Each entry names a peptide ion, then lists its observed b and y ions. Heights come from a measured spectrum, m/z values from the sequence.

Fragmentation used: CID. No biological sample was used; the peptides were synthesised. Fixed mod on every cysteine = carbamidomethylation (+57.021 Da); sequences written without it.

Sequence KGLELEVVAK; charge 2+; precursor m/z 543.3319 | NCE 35
186.124 6 b2
218.150 25 y2
299.208 4 b3
317.218 13 y3
385.226 2 b7^2+
416.287 16 y4
428.250 8 b4
434.761 3 b8^2+
450.774 65 y8^2+
470.279 2 b9^2+
479.284 3 y9^2+
658.413 21 y6
670.377 17 b6
769.445 30 b7
787.456 16 y7
868.514 64 b8
900.540 32 y8
939.551 50 b9
957.562 100 y9

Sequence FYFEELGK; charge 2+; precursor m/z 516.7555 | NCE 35
204.134 2 y2
311.139 25 b2
317.218 2 y3
446.261 3 y4
458.207 4 b3
575.304 10 y5
587.250 1 b4
722.372 100 y6
829.377 2 b6
885.435 5 y7
886.398 3 b7

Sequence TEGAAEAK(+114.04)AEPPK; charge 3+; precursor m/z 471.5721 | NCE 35
171.113 16 y3^2+
231.098 21 b2
244.166 3 y2
288.119 2 b3
341.218 42 y3
359.156 3 b4
392.222 6 y6^2+
427.740 16 y7^2+
430.193 2 b5
436.709 3 b8^2+
492.261 3 y8^2+
527.780 12 y9^2+
536.749 8 b10^2+
541.298 22 y5
559.236 5 b6
563.299 4 y10^2+
585.275 2 b11^2+
591.809 100 y11^2+
630.273 3 b7
633.802 2 b12^2+
656.331 24 y12^2+
783.436 2 y6
854.473 2 y7

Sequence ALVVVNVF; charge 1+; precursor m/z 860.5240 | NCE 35
284.197 1 b3
383.265 5 b4
478.266 3 y4
482.334 8 b5
577.334 4 y5
596.377 29 b6
676.403 2 y6
695.445 100 b7

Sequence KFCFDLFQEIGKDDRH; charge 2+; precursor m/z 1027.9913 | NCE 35
312.178 13 y2
427.205 38 y3
436.201 2 b3
542.232 16 y4
583.270 4 b4
622.805 2 y10^2+
670.327 9 y5
679.347 4 y11^2+
698.297 44 b5
727.348 51 y6
810.394 2 y13^2+
811.381 16 b6
814.893 4 b13^2+
840.432 38 y7
872.406 16 b14^2+
890.410 40 y14^2+
950.457 100 b15^2+
958.449 31 b7
963.944 56 y15^2+
969.475 31 y8
1086.508 9 b8
1097.533 22 y9
1215.550 24 b9
1244.602 33 y10
1328.634 36 b10
1357.686 71 y11
1385.656 7 b11
1472.713 16 y12
1513.751 20 b12
1619.781 9 y13
1628.778 47 b13
1743.805 29 b14
1779.812 2 y14
1899.906 4 b15

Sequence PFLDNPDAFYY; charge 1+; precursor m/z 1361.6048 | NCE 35
473.239 43 b4
492.213 2 y3
563.250 1 y4
587.282 30 b5
684.335 5 b6
775.330 50 y6
799.362 48 b7
870.399 40 b8
889.373 19 y7
1004.400 1 y8
1017.468 81 b9
1117.484 6 y9
1180.531 100 b10
1264.552 1 y10

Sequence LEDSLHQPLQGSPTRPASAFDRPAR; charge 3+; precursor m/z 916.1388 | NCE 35
307.672 1 y5^2+
343.209 15 y3
358.161 2 b3
381.206 1 y6^2+
416.725 1 y7^2+
445.193 3 b4
495.759 2 y9^2+
499.310 44 y4
544.286 6 y10^2+
558.277 3 b5
581.299 4 b10^2+
614.337 2 y5
622.336 2 y11^2+
672.860 1 y12^2+
695.336 20 b6
701.852 3 b13^2+
721.387 4 y13^2+
752.376 1 b14^2+
761.405 1 y6
764.903 4 y14^2+
793.413 21 y15^2+
823.394 57 b7
830.426 12 b15^2+
832.442 3 y7
857.443 6 y16^2+
878.952 9 b16^2+
962.511 100 y18^2+
993.506 1 b19^2+
1026.540 35 y19^2+
1033.531 4 b9
1067.040 2 b20^2+
1087.564 10 y10
1095.070 29 y20^2+
1124.553 77 b21^2+
1151.612 2 y21^2+
1161.590 6 b10
1195.128 7 y22^2+
1202.604 11 b22^2+
1218.611 3 b11
1243.665 5 y11
1252.641 6 y23^2+
1286.649 8 b24^2+
1305.643 2 b12
1317.163 2 y24^2+
1659.845 2 b15

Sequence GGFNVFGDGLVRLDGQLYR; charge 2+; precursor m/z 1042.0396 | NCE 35
451.266 1 y3
475.230 2 b5
560.317 1 y9^2+
616.859 1 y10^2+
622.298 1 b6
636.346 75 y5
645.370 100 y11^2+
702.883 2 y12^2+
731.394 2 y13^2+
751.373 4 y6
794.347 6 b8
804.928 2 y14^2+
854.462 4 y15^2+
864.457 8 y7
873.452 1 b17^2+
911.484 4 y16^2+
954.984 2 b18^2+
964.452 3 b10
985.018 2 y17^2+
1013.529 4 y18^2+
1020.559 21 y8
1119.627 1 y9
1219.622 4 b12
1289.732 19 y11
1332.706 2 b13
1447.733 67 b14
1745.897 1 b17
1908.960 5 b18